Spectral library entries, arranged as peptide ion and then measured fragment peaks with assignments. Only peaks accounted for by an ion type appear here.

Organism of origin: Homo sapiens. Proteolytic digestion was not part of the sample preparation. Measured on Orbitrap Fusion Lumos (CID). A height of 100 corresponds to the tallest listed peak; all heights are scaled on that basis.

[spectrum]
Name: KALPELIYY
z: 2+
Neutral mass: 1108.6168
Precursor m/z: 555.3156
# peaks
x=182.081 y=12 "y1"
x=249.160 y=3 "int IY-CO"
x=277.154 y=2 "int IY"
x=295.212 y=2 "b3-H2O"
x=313.223 y=13 "b3"
x=345.144 y=64 "y2"
x=458.229 y=5 "y3"
x=464.778 y=9 "b8^2"
x=539.319 y=2 "b5"
x=652.401 y=7 "b6"
x=765.486 y=100 "b7"
x=797.407 y=28 "y6"
x=928.550 y=50 "b8"
Probability correct: 99%

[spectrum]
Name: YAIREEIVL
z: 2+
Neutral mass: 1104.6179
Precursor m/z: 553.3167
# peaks
x=231.170 y=18 "y2"
x=341.229 y=4 "int AIR"
x=438.233 y=15 "b7^2"
x=478.763 y=9 "b8-H2O^2"
x=487.768 y=95 "b8^2"
x=504.291 y=8 "b4"
x=758.438 y=3 "y6"
x=762.377 y=16 "b6"
x=871.523 y=5 "y7"
x=875.461 y=100 "b7"
x=974.529 y=47 "b8"
Probability correct: 99%

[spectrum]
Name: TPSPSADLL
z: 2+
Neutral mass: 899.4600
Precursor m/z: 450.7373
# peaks
x=132.102 y=4 "y1"
x=245.185 y=5 "y2"
x=360.212 y=6 "y3"
x=413.239 y=7 "y4-H2O"
x=441.731 y=6 "precursor-H2O^2"
x=470.223 y=12 "b5"
x=541.261 y=9 "b6"
x=656.287 y=18 "b7"
x=751.360 y=8 "b8-H2O"
x=769.371 y=100 "b8"
Probability correct: 98%

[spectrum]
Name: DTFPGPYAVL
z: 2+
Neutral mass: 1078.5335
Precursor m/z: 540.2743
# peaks
x=231.170 y=10 "y2"
x=302.207 y=3 "y3"
x=346.140 y=42 "b3-H2O"
x=364.149 y=10 "b3"
x=619.345 y=5 "y6"
x=716.398 y=92 "y7"
x=778.339 y=14 "b7"
x=849.377 y=22 "b8"
x=863.469 y=5 "y8"
x=948.447 y=100 "b9"
Probability correct: 99%

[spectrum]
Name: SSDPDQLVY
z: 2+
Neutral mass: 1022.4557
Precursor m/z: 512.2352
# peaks
x=182.081 y=28 "y1"
x=213.159 y=1 "int LV"
x=281.149 y=4 "y2"
x=290.098 y=1 "b3"
x=394.233 y=11 "y3"
x=630.236 y=16 "b6"
x=734.370 y=2 "y6"
x=743.320 y=10 "b7"
x=824.378 y=3 "b8-H2O"
x=825.368 y=3 "b8-NH3"
x=842.388 y=100 "b8"
Probability correct: 99%

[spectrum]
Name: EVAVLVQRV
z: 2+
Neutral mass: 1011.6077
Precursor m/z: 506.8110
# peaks
x=201.123 y=4 "a2"
x=229.118 y=5 "b2"
x=274.187 y=9 "y2"
x=282.144 y=5 "b3-H2O"
x=300.155 y=6 "b3"
x=341.216 y=6 "int LVQ"
x=371.229 y=5 "a4"
x=381.213 y=70 "b4-H2O"
x=384.235 y=4 "y3-H2O"
x=392.756 y=4 "y7^2"
x=399.223 y=15 "b4"
x=402.245 y=48 "y3"
x=439.265 y=11 "b8-H2O^2"
x=448.271 y=61 "b8^2"
x=501.314 y=43 "y4"
x=512.307 y=6 "b5"
x=593.365 y=24 "b6-H2O"
x=611.374 y=9 "b6"
x=614.398 y=100 "y5"
x=713.466 y=13 "y6"
x=739.437 y=5 "b7"
x=784.505 y=19 "y7"
x=877.527 y=5 "b8-H2O"
Probability correct: 99%